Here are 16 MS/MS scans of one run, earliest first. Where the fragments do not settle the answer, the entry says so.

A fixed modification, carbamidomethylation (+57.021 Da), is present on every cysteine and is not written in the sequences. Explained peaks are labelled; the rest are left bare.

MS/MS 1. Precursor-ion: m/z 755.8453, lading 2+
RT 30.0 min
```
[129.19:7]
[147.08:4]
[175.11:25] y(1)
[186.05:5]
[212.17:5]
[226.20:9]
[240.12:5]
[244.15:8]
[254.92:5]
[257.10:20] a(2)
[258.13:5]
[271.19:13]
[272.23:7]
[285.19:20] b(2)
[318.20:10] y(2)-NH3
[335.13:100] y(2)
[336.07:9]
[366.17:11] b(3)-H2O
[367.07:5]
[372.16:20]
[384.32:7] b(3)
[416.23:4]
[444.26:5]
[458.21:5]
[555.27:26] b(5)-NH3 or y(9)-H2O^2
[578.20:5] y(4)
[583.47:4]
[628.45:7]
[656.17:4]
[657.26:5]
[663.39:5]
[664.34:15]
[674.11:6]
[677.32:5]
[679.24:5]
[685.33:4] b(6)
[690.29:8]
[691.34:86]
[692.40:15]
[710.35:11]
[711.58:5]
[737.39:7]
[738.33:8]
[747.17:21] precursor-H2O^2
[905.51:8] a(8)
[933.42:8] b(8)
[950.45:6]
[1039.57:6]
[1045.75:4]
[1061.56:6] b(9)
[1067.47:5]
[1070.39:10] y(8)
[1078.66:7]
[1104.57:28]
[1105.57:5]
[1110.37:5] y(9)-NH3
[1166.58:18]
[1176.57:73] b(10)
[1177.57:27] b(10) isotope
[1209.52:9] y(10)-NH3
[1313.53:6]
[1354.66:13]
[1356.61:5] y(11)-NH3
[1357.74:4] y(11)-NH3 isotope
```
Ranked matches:
  HFVGMLPEKDCR with a sodium ion in place of a proton (+21.982 Da); the site is not settled (probable, 90%)

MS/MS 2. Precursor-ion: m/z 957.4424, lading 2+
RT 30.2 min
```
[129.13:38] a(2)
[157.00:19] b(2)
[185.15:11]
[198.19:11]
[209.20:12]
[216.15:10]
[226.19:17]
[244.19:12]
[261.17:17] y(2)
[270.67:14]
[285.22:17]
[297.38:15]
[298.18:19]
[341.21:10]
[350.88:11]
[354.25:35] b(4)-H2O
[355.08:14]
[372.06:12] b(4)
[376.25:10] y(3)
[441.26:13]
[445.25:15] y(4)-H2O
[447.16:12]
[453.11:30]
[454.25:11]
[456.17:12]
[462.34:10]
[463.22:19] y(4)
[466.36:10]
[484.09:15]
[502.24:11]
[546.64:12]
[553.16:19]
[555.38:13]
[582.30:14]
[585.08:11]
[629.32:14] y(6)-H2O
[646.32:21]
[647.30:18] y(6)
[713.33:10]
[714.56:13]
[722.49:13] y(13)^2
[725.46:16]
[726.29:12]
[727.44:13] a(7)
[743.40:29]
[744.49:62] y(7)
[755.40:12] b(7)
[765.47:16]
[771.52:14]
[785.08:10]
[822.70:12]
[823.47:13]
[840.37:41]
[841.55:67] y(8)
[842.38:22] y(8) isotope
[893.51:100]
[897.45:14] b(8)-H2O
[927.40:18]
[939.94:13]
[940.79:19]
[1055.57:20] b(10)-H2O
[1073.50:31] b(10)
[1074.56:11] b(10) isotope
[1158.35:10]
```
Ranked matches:
  GVNTVFHCASPPPSSN[Deamidated]NK (probable, 85%)
  GVNTVFHCASPPPSSNN[Deamidated]K (unlikely, 10%)
Precursor error: -1.8 ppm | Share of listed intensity explained: 39% | Backbone bonds with an ion: 10 of 17

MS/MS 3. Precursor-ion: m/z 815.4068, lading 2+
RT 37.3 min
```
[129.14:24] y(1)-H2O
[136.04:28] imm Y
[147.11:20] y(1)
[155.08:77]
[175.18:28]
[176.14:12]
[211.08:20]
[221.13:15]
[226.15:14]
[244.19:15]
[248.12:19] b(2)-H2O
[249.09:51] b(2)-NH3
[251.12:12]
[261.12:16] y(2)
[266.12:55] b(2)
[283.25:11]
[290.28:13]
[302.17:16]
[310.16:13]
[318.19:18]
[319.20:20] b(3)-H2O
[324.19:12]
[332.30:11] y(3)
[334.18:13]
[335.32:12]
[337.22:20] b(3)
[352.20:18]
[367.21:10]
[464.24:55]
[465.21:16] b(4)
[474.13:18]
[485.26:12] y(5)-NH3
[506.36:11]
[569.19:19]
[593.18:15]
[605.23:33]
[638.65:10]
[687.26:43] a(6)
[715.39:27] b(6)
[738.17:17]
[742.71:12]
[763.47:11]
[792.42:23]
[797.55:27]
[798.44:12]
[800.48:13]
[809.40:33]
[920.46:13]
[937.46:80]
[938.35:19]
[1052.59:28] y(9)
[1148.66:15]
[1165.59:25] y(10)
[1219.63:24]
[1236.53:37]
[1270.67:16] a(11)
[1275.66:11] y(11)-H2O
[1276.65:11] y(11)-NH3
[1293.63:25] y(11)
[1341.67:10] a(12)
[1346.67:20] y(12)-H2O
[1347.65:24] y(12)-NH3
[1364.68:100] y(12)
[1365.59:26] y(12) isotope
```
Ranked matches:
  HQAQIDHYLGLANK + a sodium ion in place of a proton (+21.982 Da) (site open) (probable, 90%)

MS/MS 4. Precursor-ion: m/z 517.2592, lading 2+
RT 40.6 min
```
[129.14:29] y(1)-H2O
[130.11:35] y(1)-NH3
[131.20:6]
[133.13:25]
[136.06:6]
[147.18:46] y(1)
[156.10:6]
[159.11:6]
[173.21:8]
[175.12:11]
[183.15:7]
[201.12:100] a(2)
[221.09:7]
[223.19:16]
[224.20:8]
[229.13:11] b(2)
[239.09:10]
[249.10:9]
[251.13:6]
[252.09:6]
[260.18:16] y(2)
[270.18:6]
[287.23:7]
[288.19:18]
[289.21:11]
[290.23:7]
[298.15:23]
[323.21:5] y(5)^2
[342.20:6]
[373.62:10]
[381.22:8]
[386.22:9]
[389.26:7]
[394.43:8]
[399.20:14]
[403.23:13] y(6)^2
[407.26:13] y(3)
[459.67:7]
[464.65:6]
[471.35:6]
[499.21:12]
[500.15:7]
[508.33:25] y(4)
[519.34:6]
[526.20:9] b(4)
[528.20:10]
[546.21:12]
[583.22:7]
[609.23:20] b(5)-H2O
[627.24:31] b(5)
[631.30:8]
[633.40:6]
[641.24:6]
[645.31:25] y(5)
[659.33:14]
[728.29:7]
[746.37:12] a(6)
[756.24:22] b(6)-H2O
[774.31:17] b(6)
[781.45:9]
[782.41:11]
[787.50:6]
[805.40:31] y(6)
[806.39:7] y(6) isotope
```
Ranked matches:
  DLCHTFIK (confident, 99%)
Precursor error: -2.3 ppm | Share of listed intensity explained: 53% | Backbone bonds with an ion: 6 of 7

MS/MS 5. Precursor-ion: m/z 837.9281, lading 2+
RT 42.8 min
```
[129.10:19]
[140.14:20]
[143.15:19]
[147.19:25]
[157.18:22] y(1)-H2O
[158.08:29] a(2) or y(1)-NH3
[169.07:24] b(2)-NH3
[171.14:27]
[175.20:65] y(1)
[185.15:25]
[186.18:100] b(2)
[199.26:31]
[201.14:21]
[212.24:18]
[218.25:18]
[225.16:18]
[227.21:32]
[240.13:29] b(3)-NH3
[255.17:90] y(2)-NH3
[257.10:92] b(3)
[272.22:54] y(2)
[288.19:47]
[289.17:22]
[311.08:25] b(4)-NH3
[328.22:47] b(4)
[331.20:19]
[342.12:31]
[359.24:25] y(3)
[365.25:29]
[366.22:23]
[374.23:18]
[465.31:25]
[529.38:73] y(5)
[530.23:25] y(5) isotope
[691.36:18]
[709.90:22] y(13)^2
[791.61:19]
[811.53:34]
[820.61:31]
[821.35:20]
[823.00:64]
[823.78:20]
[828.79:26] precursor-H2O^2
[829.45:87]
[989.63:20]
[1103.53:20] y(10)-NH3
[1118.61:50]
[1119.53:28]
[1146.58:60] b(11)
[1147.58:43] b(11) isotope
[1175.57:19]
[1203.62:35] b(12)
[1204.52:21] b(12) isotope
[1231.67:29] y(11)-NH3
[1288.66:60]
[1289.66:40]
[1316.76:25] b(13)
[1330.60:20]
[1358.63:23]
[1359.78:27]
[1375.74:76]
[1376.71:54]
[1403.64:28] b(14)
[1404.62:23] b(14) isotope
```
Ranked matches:
  GQAAVQQLQAEGLSPR plus a sodium ion in place of a proton (+21.982 Da), site not determined (probable, 90%)

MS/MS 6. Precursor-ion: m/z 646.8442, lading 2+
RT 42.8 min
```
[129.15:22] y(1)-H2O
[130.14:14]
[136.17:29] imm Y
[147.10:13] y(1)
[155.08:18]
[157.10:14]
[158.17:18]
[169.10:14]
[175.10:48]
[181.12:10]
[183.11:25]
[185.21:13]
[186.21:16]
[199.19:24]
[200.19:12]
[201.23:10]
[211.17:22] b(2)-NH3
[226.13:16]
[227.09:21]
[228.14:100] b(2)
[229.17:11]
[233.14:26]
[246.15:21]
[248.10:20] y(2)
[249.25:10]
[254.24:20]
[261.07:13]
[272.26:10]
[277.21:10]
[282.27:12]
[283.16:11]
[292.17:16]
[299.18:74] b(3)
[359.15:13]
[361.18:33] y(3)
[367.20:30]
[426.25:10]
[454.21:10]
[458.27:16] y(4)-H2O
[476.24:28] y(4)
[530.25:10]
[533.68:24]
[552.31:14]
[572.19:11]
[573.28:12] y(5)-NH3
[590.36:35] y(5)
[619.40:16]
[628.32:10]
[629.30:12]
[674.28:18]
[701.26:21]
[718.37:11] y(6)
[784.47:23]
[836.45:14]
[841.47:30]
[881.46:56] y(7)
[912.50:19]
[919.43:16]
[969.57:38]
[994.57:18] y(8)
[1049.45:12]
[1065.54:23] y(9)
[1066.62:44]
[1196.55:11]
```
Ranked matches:
  LNAIYQNN[Deamidated]LTK (probable, 90%)
  LNAIYQN[Deamidated]NLTK (unlikely, 5%)
Precursor error: -2.6 ppm | Share of listed intensity explained: 38% | Backbone bonds with an ion: 9 of 10

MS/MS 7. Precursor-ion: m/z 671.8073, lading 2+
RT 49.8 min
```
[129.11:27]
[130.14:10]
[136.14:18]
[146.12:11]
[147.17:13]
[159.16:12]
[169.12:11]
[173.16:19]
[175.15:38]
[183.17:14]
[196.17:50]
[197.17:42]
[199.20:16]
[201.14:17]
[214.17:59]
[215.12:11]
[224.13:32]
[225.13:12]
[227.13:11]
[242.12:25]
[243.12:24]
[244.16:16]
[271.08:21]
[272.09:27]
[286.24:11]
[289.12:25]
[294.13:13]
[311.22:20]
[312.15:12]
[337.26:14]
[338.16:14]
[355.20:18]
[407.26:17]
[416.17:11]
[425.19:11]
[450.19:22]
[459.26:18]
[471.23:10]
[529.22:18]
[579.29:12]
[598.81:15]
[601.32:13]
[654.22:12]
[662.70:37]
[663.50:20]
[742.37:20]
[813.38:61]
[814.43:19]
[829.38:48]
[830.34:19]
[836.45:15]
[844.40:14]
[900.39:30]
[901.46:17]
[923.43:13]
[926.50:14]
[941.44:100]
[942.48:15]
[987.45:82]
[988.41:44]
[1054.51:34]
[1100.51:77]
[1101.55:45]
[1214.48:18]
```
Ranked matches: unidentified

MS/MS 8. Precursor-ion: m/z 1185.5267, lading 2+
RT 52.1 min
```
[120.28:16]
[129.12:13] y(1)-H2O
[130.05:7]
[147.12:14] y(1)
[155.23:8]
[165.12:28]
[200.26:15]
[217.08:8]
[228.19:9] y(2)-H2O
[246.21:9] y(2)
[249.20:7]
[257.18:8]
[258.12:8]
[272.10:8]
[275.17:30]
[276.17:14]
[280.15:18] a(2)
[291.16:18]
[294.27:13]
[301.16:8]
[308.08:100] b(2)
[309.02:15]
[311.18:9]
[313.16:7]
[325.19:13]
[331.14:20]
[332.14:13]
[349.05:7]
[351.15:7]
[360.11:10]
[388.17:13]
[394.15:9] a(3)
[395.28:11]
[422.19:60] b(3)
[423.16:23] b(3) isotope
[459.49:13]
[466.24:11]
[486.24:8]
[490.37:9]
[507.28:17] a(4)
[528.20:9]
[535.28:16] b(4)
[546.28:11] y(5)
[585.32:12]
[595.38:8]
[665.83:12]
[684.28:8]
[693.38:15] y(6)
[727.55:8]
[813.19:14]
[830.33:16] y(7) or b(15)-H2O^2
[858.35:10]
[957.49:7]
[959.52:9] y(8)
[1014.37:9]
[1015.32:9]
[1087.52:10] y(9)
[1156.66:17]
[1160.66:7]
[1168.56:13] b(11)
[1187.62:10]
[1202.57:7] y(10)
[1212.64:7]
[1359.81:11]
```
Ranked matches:
  FCNIMGSSN[Deamidated]GVDQEHFSNVVK (probable, 90%)
Precursor error: -1.2 ppm | Share of listed intensity explained: 41% | Backbone bonds with an ion: 10 of 20

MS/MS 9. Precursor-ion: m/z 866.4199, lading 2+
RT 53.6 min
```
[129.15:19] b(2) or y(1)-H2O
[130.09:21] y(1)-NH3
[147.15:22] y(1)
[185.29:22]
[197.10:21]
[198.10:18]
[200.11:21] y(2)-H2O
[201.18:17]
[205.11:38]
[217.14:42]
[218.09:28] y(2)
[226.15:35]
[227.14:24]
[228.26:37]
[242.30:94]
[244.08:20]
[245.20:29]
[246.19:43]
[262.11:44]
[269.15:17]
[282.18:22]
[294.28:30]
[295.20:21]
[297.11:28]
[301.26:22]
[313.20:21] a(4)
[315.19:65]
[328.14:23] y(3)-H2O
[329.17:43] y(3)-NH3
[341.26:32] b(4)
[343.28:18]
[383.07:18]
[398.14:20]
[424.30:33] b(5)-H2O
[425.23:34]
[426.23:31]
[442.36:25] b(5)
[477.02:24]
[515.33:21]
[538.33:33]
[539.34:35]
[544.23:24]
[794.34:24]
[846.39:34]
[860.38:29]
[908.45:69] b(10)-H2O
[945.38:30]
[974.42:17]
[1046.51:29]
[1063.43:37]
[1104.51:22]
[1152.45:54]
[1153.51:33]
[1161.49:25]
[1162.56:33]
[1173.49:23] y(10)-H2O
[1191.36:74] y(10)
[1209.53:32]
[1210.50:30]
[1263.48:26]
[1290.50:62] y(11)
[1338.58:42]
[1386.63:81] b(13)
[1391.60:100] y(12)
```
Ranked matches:
  GALVTVGQLSCYDQAK + a sodium ion in place of a proton (+21.982 Da) (site open) (probable, 90%)

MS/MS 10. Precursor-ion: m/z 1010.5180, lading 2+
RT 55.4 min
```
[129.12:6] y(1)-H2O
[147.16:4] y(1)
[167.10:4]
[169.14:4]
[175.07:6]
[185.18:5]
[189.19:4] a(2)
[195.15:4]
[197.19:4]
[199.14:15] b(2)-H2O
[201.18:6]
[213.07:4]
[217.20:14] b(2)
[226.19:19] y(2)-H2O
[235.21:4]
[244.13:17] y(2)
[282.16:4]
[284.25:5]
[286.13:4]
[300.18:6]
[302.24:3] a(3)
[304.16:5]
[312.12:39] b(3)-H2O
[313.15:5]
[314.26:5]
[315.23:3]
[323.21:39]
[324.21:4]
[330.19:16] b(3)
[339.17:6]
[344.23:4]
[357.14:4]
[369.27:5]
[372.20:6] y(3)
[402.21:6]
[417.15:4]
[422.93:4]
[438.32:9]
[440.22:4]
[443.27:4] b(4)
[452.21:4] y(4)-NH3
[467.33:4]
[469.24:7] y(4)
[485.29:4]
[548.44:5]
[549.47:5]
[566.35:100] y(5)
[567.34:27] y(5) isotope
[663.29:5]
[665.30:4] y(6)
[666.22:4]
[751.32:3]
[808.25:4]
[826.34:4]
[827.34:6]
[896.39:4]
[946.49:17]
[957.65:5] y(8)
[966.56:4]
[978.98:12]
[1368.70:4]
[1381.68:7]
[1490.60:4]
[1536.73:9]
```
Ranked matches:
  DTLLSPDSSFEYVPPKPK (confident, 99%)
Precursor error: +0.7 ppm | Share of listed intensity explained: 52% | Backbone bonds with an ion: 10 of 17

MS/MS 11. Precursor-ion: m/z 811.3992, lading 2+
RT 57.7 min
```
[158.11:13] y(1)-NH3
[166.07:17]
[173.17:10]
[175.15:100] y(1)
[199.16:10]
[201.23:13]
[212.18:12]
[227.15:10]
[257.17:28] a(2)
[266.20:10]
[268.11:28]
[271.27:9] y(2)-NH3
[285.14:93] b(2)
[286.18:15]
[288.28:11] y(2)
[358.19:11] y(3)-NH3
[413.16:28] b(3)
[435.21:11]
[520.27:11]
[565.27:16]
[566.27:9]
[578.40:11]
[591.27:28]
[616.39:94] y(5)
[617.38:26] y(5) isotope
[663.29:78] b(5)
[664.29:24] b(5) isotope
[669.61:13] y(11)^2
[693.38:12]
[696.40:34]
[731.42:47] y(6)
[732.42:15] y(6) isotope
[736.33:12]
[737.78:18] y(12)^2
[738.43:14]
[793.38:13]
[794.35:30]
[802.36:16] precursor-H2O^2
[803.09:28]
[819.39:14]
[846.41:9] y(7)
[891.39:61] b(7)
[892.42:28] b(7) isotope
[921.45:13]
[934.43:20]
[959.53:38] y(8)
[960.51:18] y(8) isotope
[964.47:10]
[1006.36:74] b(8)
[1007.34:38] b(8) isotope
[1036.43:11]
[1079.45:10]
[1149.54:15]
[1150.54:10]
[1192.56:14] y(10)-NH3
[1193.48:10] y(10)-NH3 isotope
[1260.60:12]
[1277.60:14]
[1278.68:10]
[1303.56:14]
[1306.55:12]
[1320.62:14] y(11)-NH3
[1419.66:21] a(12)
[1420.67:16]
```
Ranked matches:
  FHQLDIDDLQSIR with a sodium ion in place of a proton (+21.982 Da); the site is not settled (probable, 90%)

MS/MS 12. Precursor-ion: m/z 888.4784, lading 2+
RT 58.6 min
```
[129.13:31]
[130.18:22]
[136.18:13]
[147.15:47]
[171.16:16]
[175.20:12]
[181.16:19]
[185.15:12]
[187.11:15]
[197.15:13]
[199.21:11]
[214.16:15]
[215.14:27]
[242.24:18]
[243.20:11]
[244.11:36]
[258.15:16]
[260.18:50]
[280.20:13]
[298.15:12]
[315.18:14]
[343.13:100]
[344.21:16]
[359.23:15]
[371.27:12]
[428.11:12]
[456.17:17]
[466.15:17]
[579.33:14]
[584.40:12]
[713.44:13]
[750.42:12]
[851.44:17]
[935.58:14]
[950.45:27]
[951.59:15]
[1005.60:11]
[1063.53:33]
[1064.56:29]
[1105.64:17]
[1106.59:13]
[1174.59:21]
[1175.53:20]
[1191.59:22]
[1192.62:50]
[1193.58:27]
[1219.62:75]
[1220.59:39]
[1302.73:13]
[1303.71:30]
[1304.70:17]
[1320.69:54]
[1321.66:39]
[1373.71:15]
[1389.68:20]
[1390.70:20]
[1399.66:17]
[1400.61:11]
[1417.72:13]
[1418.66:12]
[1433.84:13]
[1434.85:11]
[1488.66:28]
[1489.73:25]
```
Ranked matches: not identified

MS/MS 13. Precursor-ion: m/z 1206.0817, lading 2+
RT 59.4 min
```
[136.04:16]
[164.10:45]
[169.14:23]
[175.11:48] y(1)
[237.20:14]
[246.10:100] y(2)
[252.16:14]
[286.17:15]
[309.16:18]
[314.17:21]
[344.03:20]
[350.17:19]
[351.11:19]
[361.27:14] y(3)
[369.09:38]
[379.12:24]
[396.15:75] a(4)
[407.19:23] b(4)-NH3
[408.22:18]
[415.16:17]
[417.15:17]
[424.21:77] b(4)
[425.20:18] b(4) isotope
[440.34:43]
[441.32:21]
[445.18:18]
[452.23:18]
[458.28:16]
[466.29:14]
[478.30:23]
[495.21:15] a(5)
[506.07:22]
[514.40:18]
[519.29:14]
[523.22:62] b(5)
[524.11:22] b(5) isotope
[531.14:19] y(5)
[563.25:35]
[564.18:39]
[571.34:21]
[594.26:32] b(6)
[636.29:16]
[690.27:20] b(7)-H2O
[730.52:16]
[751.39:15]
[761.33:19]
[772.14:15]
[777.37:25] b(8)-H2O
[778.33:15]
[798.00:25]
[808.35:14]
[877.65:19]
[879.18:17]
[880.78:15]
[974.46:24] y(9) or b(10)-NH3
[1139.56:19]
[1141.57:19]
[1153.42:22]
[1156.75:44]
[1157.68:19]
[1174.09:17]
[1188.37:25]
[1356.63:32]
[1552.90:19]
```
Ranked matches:
  N[Deamidated]GNHVANSPVSIM[Oxidation]VVQSEIGDAR (possible, 55%)
  NGN[Deamidated]HVANSPVSIM[Oxidation]VVQSEIGDAR (unlikely, 20%)

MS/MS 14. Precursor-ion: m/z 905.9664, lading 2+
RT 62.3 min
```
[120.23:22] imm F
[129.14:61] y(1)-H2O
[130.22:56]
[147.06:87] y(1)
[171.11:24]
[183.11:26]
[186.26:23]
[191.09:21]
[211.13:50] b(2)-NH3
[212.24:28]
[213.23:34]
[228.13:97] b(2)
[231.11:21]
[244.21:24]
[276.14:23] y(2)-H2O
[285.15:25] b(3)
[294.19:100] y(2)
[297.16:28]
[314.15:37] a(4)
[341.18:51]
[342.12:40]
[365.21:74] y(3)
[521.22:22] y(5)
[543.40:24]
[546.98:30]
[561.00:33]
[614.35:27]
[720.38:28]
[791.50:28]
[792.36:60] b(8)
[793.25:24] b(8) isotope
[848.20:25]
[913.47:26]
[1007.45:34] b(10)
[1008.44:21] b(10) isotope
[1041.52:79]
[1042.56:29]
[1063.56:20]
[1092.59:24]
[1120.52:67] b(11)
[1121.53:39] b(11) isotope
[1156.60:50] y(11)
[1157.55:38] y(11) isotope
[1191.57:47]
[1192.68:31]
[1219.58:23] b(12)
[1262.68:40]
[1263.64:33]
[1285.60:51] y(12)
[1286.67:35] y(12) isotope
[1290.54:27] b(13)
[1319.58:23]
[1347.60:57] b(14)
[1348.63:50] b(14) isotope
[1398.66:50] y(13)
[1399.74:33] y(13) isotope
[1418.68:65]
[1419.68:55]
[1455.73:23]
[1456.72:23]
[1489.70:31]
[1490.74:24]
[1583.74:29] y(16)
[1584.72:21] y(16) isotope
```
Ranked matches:
  VQGGALEDSQLVAGVAFK, carrying a sodium ion in place of a proton (+21.982 Da) at an undetermined site (probable, 90%)

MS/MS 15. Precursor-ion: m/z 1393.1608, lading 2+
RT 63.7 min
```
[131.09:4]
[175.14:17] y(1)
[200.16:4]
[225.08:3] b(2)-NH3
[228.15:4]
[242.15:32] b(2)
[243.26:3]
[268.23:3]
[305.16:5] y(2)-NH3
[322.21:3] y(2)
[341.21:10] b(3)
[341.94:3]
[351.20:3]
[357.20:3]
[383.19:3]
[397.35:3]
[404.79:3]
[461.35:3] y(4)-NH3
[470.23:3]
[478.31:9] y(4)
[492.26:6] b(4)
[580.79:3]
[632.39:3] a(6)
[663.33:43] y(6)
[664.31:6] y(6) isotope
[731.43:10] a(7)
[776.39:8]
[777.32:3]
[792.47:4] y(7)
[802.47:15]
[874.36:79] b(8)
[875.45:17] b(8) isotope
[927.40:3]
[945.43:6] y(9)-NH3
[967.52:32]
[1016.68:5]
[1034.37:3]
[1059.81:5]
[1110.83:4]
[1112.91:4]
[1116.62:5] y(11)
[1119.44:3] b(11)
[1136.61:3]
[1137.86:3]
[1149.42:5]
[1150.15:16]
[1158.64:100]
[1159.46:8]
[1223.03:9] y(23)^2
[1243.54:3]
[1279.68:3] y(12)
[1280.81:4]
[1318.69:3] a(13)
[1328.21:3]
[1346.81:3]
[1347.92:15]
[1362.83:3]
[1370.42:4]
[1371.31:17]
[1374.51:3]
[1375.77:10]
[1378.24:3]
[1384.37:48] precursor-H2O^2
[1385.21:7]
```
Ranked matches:
  LQVEPAVDTSGVQCYGPGIEGQGVFR with a sodium ion in place of a proton (+21.982 Da); the site is not settled (probable, 90%)

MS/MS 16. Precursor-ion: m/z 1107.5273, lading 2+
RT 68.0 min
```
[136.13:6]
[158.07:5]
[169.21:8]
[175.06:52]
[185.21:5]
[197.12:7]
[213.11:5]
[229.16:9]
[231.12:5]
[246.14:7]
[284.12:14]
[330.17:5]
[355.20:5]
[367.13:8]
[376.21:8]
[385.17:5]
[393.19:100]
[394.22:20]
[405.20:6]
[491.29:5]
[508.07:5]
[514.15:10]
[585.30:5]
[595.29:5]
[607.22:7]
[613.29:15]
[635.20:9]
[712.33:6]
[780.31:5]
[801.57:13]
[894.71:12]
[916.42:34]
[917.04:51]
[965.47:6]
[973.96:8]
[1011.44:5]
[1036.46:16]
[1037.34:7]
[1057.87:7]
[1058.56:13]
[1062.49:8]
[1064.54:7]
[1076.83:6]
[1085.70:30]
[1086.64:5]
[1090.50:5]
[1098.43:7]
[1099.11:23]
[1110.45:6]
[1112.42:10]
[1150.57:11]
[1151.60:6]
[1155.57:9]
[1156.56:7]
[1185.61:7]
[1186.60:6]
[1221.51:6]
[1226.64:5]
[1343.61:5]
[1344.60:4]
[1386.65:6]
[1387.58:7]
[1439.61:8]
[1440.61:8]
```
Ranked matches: no peptide assigned

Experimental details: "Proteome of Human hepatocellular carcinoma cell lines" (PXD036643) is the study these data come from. The sample was taken from Homo sapiens. Recorded for this sample: run type: fraction series; strain: HCCLM3; material: cultured cells; health: hepatocellular carcinoma; medium: DMEM with 10% fetal bovine serum; extract: whole-cell lysate tryptic peptides, high-pH reversed-phase fractionated; fraction: 4. Protease for the digest: trypsin. Recorded with HCD fragmentation (instrument: Q Exactive HF). Fragments were measured at unit resolution, so match them within 0.5 m/z.